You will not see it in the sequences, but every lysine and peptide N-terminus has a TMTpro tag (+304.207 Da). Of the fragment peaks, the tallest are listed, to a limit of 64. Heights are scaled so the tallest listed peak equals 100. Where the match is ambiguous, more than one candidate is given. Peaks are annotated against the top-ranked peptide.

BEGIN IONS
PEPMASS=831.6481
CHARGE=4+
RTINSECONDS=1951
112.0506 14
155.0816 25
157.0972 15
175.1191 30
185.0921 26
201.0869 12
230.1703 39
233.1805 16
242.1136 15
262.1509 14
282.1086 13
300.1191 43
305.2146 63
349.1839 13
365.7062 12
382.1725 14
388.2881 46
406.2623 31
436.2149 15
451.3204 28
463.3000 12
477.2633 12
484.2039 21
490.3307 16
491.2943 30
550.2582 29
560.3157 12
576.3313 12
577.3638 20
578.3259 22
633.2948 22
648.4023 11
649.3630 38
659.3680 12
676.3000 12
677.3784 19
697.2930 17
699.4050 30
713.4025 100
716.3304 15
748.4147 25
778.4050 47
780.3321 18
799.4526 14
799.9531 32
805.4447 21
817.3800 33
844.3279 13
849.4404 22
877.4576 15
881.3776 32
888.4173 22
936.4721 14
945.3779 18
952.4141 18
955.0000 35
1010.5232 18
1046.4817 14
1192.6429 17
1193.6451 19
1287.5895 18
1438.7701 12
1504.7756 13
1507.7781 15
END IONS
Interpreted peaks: 175.1191 -> y1, 242.1136 -> internal PGS, 262.1509 -> y2, 282.1086 -> internal PSD-H2O, 300.1191 -> internal PSD, 305.2146 -> intact tag, 349.1839 -> y3, 436.2149 -> y4, 463.3000 -> a1, 484.2039 -> internal PSPSD, 491.2943 -> b1, 550.2582 -> y5, 560.3157 -> b2-H2O, 577.3638 -> internal SGK, 578.3259 -> b2, 633.2948 -> y6-CH4SO, 648.4023 -> internal ASGK, 649.3630 -> b3, 697.2930 -> y6, 713.4025 -> b8 2+, 778.4050 -> b4, 780.3321 -> y7-CH4SO, 805.4447 -> b10 2+, 844.3279 -> y7, 849.4404 -> b5, 881.3776 -> y8-CH4SO, 936.4721 -> b6, 945.3779 -> y8, 952.4141 -> y9-CH4SO, 955.0000 -> b13 2+
Proposed peptide: WSAEASGKPSPSDPGSGTATM(+15.99)M(+15.99)NSSSR
Conf.: confident, 99%
Also possible: none close
PTMs: oxidation on M21 and oxidation on M22
Bonds covered: 17 of 26
Protein match: Transport and Golgi organization protein 1 homolog (MIA3, Q5JRA6)
Protein positions: 1716-1742
Precursor neutral mass: 3322.563 Da

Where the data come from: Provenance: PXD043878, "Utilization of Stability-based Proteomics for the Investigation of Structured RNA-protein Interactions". The sample material stems from Homo sapiens. Sample conditions: strain: LNCaP; material: nuclear lysate. Protease for the digest: trypsin. Measured on Orbitrap Exploris 480 (HCD).